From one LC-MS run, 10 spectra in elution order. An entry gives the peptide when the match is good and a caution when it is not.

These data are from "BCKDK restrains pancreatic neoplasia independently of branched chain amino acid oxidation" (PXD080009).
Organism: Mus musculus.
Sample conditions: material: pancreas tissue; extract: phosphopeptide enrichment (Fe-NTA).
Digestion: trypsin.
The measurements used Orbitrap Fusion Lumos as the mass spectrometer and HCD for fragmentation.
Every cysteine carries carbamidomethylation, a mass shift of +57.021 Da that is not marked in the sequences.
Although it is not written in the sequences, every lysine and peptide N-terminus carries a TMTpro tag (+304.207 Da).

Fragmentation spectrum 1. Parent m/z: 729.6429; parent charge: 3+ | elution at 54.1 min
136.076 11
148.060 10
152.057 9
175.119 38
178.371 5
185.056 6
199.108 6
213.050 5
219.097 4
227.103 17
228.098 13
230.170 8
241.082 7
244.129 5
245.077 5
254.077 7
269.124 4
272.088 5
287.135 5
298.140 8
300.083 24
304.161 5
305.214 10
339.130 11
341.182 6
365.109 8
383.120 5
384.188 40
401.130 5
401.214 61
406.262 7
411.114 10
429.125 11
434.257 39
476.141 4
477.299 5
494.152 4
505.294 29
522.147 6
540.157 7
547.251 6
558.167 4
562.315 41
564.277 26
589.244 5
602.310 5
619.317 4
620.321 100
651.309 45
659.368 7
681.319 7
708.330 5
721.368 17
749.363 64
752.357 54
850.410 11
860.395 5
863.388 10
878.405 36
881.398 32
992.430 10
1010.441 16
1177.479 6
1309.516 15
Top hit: EADEEDS[Dehydrated]DEETSYPER
Reliability: medium
Close rivals: EADEED[Dehydrated]SDEETSYPER (very low); EADEEDSD[Dehydrated]EETSYPER (very low)
The doubt is over which residue is modified.
From protein: Mitochondrial transcription rescue factor 1 (Mtres1, Q9CQF4)
Species: Mus musculus
Fragment assignments under the best match:
imm(Y): 136.076
y1: 175.119
int. DS[Dehydrated]: 185.056
int. PE-CO: 199.108
int. PE: 227.103
int. DE: 245.077
y2-NH3: 287.135
int. DS[Dehydrated]D: 300.083
y2: 304.161
tag ion: 305.214
y3-NH3: 384.188
y3: 401.214
a1: 406.262
int. EDS[Dehydrated]D: 429.125
b1: 434.257
a2: 477.299
b2: 505.294
y4-NH3: 547.251
y4: 564.277
b3-H2O: 602.310
b3: 620.321
y5: 651.309
a4: 721.368
b4: 749.363
y6: 752.357
a5: 850.410
b5-H2O: 860.395
y7-H2O: 863.388
b5: 878.405
y7: 881.398
y8-H2O: 992.430
y8: 1010.441
b8: 1177.479
y11: 1309.516

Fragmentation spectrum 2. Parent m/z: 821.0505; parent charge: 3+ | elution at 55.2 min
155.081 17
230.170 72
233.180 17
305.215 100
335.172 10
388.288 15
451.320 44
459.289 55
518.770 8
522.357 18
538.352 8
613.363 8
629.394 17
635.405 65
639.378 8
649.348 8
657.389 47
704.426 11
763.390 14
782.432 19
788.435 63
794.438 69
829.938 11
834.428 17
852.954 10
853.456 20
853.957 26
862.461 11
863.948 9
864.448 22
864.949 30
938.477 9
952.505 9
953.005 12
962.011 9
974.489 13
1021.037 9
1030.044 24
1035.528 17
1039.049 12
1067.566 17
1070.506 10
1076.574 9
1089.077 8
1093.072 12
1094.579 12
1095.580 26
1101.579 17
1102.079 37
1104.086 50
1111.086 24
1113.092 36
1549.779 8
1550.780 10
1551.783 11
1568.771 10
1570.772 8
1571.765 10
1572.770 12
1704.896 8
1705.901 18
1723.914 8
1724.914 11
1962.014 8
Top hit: TNENAAS[Phospho]PEQPGDEDAK
Reliability: fairly high
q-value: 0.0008
From protein: RNA cytosine C(5)-methyltransferase NSUN2 (Nsun2, Q1HFZ0)
Species: Mus musculus
Fragment assignments:
tag ion: 305.215
y1: 451.320
y2: 522.357
b3: 649.348
b4: 763.390
b5: 834.428
y6: 938.477
b7-H3PO4: 974.489
y7: 1035.528

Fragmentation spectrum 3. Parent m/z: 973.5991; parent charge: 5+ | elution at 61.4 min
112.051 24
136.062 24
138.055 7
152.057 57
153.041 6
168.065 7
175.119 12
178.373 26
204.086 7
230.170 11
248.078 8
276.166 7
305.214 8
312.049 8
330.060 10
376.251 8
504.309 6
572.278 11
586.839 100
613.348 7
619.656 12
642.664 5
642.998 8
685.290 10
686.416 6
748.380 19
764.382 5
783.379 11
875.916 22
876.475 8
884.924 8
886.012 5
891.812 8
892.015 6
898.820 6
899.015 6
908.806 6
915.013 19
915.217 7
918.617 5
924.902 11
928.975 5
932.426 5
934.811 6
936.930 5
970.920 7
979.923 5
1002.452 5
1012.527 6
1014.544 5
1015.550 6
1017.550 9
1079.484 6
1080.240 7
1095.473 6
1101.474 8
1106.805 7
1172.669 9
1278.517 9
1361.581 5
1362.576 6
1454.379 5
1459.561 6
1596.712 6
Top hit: AQEDGQDS[Phospho]EDGPRGGS[Phospho]S[Phospho]EELHDS[Phospho]PRDNSDPAKPGNER
Reliability: very low
Close rivals: AQEDGQDS[Phospho]EDGPRGGSS[Phospho]EELHDS[Phospho]PRDNS[Phospho]DPAKPGNER (very low); AQEDGQDS[Phospho]EDGPRGGS[Phospho]SEELHDS[Phospho]PRDNS[Phospho]DPAKPGNER (very low)
The doubt is over which residue is modified.
Fragment assignments under the best match:
y1: 175.119
tag ion: 305.214
b1: 376.251
b2: 504.309
y5: 572.278
y8^2+: 586.839
y14^3+: 619.656
int. PRDNSD: 685.290
b4: 748.380
y14^2+: 928.975
y8: 1172.669
b10-H3PO4: 1361.581
b10-H3PO4 iso1: 1362.576
b10: 1459.561

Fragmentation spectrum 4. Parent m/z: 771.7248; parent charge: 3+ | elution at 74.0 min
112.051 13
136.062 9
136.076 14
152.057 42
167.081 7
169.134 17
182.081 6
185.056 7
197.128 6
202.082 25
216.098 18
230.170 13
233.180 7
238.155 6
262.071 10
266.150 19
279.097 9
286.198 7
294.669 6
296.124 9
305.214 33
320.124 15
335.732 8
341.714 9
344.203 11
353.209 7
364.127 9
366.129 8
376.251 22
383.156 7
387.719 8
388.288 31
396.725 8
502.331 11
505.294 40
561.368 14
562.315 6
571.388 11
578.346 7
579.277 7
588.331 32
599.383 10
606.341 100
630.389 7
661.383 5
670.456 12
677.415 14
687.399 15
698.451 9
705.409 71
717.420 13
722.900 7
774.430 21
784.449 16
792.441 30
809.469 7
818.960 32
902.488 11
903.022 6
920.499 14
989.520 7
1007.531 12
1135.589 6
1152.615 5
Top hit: AETVSQSQKS[Phospho]PVSNY
Reliability: high
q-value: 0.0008
From protein: MKIAA3013 protein (Scaf11, Q6ZPE9)
Species: Mus musculus
Fragment assignments:
imm(Y): 136.076
int. PV-CO: 169.134
y1: 182.081
int. PV: 197.128
int. SN: 202.082
int. SQ: 216.098
y2-NH3: 279.097
y2: 296.124
tag ion: 305.214
int. S[Phospho]PV: 364.127
y3-NH3: 366.129
b1: 376.251
y3: 383.156
b2: 505.294
int. QK: 561.368
a3: 578.346
y5: 579.277
b3-H2O: 588.331
b3: 606.341
a4: 677.415
b4-H2O: 687.399
b4: 705.409
b5-H2O: 774.430
b9^2+: 784.449
b5: 792.441
b10-H3PO4^2+: 818.960
b6-H2O: 902.488
b6: 920.499
b7-H2O: 989.520
b7: 1007.531
b8: 1135.589

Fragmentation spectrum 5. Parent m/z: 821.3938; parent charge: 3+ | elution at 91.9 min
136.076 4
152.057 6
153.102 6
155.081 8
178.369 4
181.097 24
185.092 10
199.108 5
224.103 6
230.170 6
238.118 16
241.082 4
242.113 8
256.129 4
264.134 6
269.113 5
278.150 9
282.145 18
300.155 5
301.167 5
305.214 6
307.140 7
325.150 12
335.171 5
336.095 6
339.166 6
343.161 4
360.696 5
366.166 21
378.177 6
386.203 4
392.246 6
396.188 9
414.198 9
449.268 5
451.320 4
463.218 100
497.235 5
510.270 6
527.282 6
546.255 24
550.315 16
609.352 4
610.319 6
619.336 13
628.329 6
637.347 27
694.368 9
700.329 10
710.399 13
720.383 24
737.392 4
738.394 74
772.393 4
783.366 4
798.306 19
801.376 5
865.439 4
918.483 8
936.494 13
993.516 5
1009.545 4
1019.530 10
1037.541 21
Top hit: SGTSTPTTPGSTAITPGT[Phospho]PPSY
Reliability: high
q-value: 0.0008
From protein: Microtubule-associated protein 2 (Map2, P20357)
Species: Mus musculus
Fragment assignments:
imm(Y): 136.076
int. PG: 155.081
int. TP-H2O: 181.097
int. PS: 185.092
int. TP: 199.108
int. PGS-H2O: 224.103
int. TPG-H2O: 238.118
int. PGS: 242.113
int. TPG: 256.129
int. PPS-H2O: 264.134
y2: 269.113
int. PPS: 282.145
int. TPT: 300.155
tag ion: 305.214
int. PGT[Phospho]: 336.095
int. TPGS: 343.161
y3: 366.166
b1: 392.246
int. PGSTA: 414.198
b2: 449.268
y4: 463.218
int. PGSTAI: 527.282
y5-H3PO4: 546.255
b3: 550.315
a4: 609.352
b4-H2O: 619.336
b4: 637.347
y7-H3PO4: 700.329
a5: 710.399
b5-H2O: 720.383
b5: 738.394
y7: 798.306
y8-H3PO4: 801.376
b7-H2O: 918.483
b7: 936.494
a8: 1009.545
b8-H2O: 1019.530
b8: 1037.541

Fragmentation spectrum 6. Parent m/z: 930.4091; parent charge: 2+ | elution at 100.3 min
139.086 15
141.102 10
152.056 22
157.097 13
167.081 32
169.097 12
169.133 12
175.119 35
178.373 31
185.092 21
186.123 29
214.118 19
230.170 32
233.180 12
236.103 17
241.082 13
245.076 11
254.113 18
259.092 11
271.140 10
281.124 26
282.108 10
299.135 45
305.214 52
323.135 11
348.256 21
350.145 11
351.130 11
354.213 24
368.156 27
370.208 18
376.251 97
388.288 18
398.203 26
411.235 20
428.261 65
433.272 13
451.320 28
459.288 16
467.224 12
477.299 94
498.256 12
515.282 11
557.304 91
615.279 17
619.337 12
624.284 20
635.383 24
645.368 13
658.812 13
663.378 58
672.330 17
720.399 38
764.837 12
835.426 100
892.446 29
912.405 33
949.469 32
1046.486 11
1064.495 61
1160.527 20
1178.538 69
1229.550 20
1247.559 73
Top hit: ATWGDGGDNS[Phospho]PSNVV
Reliability: high
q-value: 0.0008
From protein: Synaptosomal-associated protein 23 (Snap23, O09044)
Species: Mus musculus
Fragment assignments:
int. PS-CO: 157.097
int. PS-H2O: 167.081
int. PS: 185.092
int. NV-CO: 186.123
int. NV: 214.118
int. PSN-H2O: 281.124
int. PSN: 299.135
tag ion: 305.214
a1: 348.256
b1: 376.251
int. PSNV: 398.203
b2-H2O: 459.288
b2: 477.299
y5-NH3: 498.256
y5: 515.282
a3: 635.383
b3-H2O: 645.368
b3: 663.378
b4: 720.399
b5: 835.426
b6: 892.446
b7: 949.469
b8-H2O: 1046.486
b8: 1064.495
b9-H2O: 1160.527
b9: 1178.538
b10-H3PO4: 1247.559

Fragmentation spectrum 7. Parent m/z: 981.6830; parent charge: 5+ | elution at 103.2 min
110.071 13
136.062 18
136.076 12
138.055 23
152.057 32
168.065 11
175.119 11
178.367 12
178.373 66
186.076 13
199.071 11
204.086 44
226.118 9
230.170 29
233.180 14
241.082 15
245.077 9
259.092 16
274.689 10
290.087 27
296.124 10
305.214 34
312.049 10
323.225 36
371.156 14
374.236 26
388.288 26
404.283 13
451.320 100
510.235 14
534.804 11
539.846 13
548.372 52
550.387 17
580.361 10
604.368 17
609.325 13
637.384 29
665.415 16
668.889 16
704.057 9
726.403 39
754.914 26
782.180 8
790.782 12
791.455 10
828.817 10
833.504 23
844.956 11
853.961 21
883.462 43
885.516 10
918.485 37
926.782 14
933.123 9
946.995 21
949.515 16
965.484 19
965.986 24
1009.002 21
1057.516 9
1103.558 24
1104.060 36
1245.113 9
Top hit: QNKVEEDGPTEGPTDILDQNSPQCEDREIS[Phospho]PVGEK with an M+1 precursor
Reliability: medium
Close rivals: QNKVEEDGPTEGPTDILDQNS[Phospho]PQCEDREISPVGEK with an M+1 precursor (very low)
The doubt is over which residue is modified.
From protein: Leucine-rich repeat flightless-interacting protein 1 (Lrrfip1, Q3UZ39)
Species: Mus musculus
Fragment assignments under the best match:
tag ion: 305.214
int. DGPT: 371.156
y1: 451.320
b4^2+: 539.846
y2: 580.361
b5^2+: 604.368
y3: 637.384
b6^2+: 668.889
b7^2+: 726.403
b8^2+: 754.914
y5: 833.504
b10-H2O^2+: 844.956
b10^2+: 853.961
b11^2+: 918.485
b12^2+: 946.995
y14-H3PO4^2+: 965.484
y14-H3PO4^2+ iso1: 965.986
y15-H3PO4^2+: 1009.002
b15^2+: 1103.558
b15^2+ iso1: 1104.060

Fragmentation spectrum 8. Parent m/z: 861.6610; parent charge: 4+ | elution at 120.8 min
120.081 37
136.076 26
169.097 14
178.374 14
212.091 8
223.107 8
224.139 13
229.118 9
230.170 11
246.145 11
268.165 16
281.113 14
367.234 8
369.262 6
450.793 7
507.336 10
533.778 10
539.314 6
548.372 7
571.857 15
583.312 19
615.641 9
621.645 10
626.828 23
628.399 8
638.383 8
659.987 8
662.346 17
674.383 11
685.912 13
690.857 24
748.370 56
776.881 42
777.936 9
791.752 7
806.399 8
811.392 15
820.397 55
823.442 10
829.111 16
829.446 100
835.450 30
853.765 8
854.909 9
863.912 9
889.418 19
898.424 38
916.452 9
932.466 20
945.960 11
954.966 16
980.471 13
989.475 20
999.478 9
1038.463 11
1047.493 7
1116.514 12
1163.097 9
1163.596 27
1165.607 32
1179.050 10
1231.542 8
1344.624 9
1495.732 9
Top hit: RSPYEEVSAGN[Deamidated]GSS[Phospho]SLSYTNPAVVTTSANL
Reliability: fairly high
From protein: Mucin-1 (Muc1, Q02496)
Species: Mus musculus
Fragment assignments:
imm(Y): 136.076
y2-NH3: 229.118
y2: 246.145
int. PAV: 268.165
int. PAVV: 367.234
b6^2+: 533.778
b7^2+: 583.312
b8^2+: 626.828
b9^2+: 662.346
b10^2+: 690.857
b11^2+: 748.370
b12^2+: 776.881
b13-H2O^2+: 811.392
b13^2+: 820.397
b14-H3PO4^2+: 854.909
b15-H3PO4^2+: 898.424
b16-H3PO4^2+: 954.966
b17-H2O^2+: 1038.463
b7: 1165.607
b11: 1495.732

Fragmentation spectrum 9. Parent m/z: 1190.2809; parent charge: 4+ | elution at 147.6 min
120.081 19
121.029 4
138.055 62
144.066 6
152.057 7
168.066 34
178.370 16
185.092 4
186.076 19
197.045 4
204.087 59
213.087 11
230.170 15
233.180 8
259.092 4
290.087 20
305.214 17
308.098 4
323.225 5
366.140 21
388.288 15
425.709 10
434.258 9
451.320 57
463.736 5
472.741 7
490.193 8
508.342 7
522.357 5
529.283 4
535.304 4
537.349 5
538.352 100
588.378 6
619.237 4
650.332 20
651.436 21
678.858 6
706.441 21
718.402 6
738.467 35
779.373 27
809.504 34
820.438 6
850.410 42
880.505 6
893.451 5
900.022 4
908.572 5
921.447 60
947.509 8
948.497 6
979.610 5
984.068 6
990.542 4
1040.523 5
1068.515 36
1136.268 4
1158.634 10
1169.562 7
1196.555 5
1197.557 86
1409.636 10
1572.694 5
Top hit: ETDEAAFEPDYNESDS[Phospho]ES[Phospho]NVS[Phospho]VKEEEAVASISK
Reliability: very low
Close rivals: ETDEAAFEPDYNES[Phospho]DSES[Phospho]NVS[Phospho]VKEEEAVASISK (very low); ETDEAAFEPDYNES[Phospho]DS[Phospho]ESNVS[Phospho]VKEEEAVASISK (very low)
The doubt is over which residue is modified.
From protein: E3 ubiquitin-protein ligase RBBP6 (Rbbp6, P97868)
Species: Mus musculus
Fragment assignments under the best match:
imm(F): 120.081
int. PD-CO: 185.092
int. PD: 213.087
int. EE: 259.092
tag ion: 305.214
int. VS[Phospho]V: 366.140
b1: 434.258
y1: 451.320
int. PDYN: 490.193
b2: 535.304
y2: 538.352
int. PDYNE: 619.237
b3: 650.332
y3: 651.436
y4: 738.467
b4: 779.373
y5: 809.504
int. KEEE: 820.438
b5: 850.410
a6: 893.451
y11^2+: 900.022
y6: 908.572
b6: 921.447
y7: 979.610
y13-H3PO4^2+: 984.068
a7: 1040.523
b7: 1068.515
a8: 1169.562
b8: 1197.557
b10: 1409.636
b11: 1572.694

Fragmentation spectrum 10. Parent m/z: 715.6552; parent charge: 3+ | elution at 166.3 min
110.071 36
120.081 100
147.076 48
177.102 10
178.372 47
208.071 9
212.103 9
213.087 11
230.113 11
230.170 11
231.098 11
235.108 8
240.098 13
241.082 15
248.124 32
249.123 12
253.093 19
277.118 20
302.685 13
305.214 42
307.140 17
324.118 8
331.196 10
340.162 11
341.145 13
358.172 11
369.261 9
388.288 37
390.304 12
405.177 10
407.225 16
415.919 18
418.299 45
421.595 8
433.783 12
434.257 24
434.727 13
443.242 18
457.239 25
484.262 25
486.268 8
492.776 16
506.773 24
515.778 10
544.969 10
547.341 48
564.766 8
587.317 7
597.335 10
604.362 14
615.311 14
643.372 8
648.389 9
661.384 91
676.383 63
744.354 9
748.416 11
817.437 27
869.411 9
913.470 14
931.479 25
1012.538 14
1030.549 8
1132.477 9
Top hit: IEGGSS[Phospho]NVFSMFEQTQ
Reliability: fairly high
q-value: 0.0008
Fragment assignments:
imm(F): 120.081
y1: 147.076
y2-H2O: 230.113
y2-NH3: 231.098
y2: 248.124
tag ion: 305.214
y3-H2O: 358.172
a1: 390.304
int. FEQ: 405.177
b1: 418.299
b2: 547.341
b3: 604.362
b4-H2O: 643.372
b4: 661.384
b5: 748.416
b6-H3PO4: 817.437
b7-H3PO4: 931.479
b8-H3PO4: 1030.549